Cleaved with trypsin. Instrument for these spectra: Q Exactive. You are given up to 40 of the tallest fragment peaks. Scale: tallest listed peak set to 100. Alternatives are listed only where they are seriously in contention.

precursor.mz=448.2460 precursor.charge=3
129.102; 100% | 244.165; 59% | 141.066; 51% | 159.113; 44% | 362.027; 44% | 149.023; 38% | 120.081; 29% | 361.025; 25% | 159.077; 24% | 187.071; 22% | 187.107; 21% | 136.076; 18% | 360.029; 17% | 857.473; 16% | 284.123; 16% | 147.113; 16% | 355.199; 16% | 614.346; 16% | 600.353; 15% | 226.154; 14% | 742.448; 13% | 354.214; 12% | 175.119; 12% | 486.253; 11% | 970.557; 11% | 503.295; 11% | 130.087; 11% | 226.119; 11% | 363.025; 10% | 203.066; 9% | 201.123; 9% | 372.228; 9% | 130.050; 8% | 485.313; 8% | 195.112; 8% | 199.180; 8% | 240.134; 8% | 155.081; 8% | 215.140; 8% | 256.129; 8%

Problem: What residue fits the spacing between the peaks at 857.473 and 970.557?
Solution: The spacing comes out at 113.084. That corresponds to leucine or isoleucine (L/I), residue mass 113.084.

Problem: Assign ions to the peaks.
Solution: 147.113 y1 +K, 244.165 y2 +P, 372.228 y3 +Q, 485.313 y4 +I, 614.346 y5 +E, 742.448 y6 +K, 857.473 y7 +D, 970.557 y8 +L, 187.071 b2 +AD, 486.253 b5 +SVL, 129.102 y1-H2O, 130.087 y1-NH3, 226.154 y2-H2O, 354.214 y3-H2O, 355.199 y3-NH3, 159.077 a2

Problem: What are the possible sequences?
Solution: ADSVLDKEIQPK
Confidence in the match: firm, 99%

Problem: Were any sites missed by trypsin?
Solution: Missed cleavage count: 1; located after K7.

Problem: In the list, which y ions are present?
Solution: y1, y2, y3, y4, y5, y6, y7 and y8.